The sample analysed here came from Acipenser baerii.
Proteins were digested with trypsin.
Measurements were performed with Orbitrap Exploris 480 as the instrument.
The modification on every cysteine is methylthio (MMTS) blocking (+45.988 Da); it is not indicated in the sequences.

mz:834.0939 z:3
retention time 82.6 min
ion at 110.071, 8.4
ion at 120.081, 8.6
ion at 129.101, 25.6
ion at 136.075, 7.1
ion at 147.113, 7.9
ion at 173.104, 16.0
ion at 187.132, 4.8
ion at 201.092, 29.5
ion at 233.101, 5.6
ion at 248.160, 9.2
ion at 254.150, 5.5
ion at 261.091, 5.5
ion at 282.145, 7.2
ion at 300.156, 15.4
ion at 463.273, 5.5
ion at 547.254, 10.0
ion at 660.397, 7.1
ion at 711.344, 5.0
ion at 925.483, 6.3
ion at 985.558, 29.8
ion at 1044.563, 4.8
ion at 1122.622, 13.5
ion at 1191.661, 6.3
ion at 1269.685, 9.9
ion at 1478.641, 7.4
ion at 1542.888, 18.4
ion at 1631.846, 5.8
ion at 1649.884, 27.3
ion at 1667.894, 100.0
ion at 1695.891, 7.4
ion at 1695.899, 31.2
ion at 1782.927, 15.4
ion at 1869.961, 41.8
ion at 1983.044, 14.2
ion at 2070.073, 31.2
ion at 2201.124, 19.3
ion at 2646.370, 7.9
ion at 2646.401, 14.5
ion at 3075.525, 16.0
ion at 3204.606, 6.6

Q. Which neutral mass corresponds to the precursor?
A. 2499.260 Da, the result of (m/z minus 1.00728) times 3.

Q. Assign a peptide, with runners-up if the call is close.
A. {"EAVMSISSPESLFHPIDGILETK": 0.99}

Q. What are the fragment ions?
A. 147.113 (y1), 248.160 (y2), 660.397 (y6), 985.558 (y9), 1122.622 (y10), 1269.685 (y11), 1695.899 (y15), 1782.927 (y16), 1869.961 (y17), 1983.044 (y18), 2070.073 (y19), 2201.124 (y20), 300.156 (b3), 129.101 (y1-18), 282.145 (b3-18), 711.344 (internal-PESLFH), 110.071 (Imm-H), 120.081 (Imm-F)

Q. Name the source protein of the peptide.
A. Ras GTPase-activating protein 3 (EOD39_10362, A0A662YUA3, Acipenser ruthenus), residues 1902 to 1924 (shared; other genes: 1).

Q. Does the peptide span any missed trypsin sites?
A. No site was missed.

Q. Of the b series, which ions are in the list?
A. b3.

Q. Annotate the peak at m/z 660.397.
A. The ion observed at m/z 660.397 is y6. It represents the last 6 residues (GILETK), charge 1+.